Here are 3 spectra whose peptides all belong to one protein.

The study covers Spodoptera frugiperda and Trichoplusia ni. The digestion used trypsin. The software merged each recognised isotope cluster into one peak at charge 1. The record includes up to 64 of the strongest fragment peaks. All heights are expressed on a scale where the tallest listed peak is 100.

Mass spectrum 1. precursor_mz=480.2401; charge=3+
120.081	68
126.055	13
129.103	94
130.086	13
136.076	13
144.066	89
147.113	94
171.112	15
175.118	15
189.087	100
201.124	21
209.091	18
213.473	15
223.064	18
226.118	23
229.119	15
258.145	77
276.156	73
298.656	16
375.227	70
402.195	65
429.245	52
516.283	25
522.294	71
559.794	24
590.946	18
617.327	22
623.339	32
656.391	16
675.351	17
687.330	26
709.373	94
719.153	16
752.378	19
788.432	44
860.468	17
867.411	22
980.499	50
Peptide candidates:
1) DTNKLDETFVEK (99%)
What each peak is:
mz,ion
147.113,y1 +K
276.156,y2 +E
375.227,y3 +V
522.294,y4 +F
623.339,y5 +T
752.378,y6 +E
867.411,y7 +D
980.499,y8 +L
687.330,b6
129.103,y1-H2O
130.086,y1-NH3
258.145,y2-H2O
189.087,a2
201.124,int LD-CO
229.119,int LD
120.081,imm(F)

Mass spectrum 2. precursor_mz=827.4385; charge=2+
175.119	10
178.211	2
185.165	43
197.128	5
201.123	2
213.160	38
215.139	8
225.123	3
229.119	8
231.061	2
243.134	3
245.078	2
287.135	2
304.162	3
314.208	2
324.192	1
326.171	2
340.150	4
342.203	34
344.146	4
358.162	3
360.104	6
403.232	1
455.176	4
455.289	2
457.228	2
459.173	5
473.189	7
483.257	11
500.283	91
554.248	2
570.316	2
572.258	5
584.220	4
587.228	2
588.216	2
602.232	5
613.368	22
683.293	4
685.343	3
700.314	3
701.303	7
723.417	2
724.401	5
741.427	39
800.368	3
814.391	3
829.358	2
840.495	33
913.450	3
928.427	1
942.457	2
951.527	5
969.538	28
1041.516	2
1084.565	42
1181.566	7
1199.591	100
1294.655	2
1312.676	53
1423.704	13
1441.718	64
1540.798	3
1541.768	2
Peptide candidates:
1) IVEIDDEVQIPVER (99%)
What each peak is:
mz,ion
175.119,y1 +R
304.162,y2 +E
403.232,y3 +V
500.283,y4 +P
613.368,y5 +I
741.427,y6 +Q
840.495,y7 +V
969.538,y8 +E
1084.565,y9 +D
1199.591,y10 +D
1312.676,y11 +I
1441.718,y12 +E
1540.798,y13 +V
213.160,b2 +IV
342.203,b3 +E
455.289,b4 +I
570.316,b5 +D
685.343,b6 +D
814.391,b7 +E
913.450,b8 +V
1041.516,b9 +Q
287.135,y2-NH3
483.257,y4-NH3
723.417,y6-H2O
724.401,y6-NH3
951.527,y8-H2O
1294.655,y11-H2O
1423.704,y12-H2O
324.192,b3-H2O
185.165,a2
314.208,a3
197.128,int PV
201.123,int VE-CO
215.139,int EI-CO
225.123,int EI-H2O
229.119,int VE
231.061,int DD
243.134,int EI
245.078,int DE
326.171,int PVE
340.150,int EID-H2O
344.146,int IDD
358.162,int EID
360.104,int DDE
457.228,int VEID
459.173,int DDEV
473.189,int EIDD

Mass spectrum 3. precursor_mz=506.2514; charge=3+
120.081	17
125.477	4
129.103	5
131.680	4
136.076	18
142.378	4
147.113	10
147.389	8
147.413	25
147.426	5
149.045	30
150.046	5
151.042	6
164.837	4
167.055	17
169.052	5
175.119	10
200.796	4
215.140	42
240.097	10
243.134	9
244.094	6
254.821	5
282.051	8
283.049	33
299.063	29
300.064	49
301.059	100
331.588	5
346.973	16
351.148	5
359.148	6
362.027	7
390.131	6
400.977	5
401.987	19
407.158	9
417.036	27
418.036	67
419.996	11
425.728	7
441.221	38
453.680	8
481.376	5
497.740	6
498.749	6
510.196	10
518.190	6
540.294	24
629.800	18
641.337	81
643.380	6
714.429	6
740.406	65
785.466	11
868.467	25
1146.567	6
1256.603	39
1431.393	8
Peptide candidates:
1) LEQDYQVTVHER (99%)
What each peak is:
mz,ion
175.119,y1 +R
441.221,y3 +HE
540.294,y4 +V
641.337,y5 +T
740.406,y6 +V
868.467,y7 +Q
1146.567,y9 +DY
243.134,b2 +LE
425.728,y7-H2O 2+
1256.603,y10-H2O
215.140,a2
407.158,int QDY
136.076,imm(Y)

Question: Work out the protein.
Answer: Vacuolar protein sorting-associated protein 13 (LOC113507727, A0A7E5X254, Trichoplusia ni).